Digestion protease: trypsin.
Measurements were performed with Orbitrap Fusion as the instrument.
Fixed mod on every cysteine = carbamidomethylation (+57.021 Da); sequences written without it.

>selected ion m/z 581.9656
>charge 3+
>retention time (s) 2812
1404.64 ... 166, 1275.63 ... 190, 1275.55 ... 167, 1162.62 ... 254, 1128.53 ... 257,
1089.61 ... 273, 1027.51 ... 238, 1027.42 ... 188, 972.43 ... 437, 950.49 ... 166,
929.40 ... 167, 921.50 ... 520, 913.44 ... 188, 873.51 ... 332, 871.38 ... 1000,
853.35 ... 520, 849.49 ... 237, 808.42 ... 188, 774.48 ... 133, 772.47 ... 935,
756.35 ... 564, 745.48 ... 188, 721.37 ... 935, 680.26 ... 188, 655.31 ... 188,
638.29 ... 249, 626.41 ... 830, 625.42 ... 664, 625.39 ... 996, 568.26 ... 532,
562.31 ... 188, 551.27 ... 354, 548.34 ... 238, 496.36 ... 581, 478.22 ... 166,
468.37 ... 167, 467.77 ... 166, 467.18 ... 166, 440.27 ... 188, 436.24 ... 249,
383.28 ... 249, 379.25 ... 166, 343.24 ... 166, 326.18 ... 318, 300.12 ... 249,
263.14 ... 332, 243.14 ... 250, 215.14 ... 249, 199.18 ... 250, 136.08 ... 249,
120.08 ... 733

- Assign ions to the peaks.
  y4 568.26
y5 655.31
y6 756.35
y7 871.38
y8 972.43
b3 383.28
b4 496.36
b5 625.39
b6 772.47
b7 873.51
b9 1089.61
y7-H2O 853.35
a4 468.37
imm F 120.08
imm Y 136.08

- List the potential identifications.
  1) RLLLEFTDTSYEEK, probability 0.99

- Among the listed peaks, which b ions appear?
  b3, b4, b5, b6, b7 and b9.